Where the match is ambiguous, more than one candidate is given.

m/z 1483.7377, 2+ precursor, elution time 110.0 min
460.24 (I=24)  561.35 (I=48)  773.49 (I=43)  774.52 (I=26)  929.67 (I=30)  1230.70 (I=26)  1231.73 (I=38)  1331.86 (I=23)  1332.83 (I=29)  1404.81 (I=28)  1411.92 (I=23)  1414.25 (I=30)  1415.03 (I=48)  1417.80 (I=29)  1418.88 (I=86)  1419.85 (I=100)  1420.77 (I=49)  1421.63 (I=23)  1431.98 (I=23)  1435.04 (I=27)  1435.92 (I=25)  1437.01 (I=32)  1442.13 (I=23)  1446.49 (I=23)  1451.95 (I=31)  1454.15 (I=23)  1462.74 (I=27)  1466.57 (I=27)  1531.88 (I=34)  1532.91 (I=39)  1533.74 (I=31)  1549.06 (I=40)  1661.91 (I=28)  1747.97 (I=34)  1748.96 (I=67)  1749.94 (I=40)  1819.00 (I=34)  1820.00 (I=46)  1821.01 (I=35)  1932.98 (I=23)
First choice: no reliable match
Precursor neutral mass: 2965.461 Da

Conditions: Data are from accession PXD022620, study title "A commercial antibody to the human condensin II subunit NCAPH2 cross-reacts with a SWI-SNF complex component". In terms of species, the sample is from Homo sapiens. Protein cleavage by trypsin. Fragmentation was carried out by CID. Expect fragment mass errors of up to 0.5 m/z.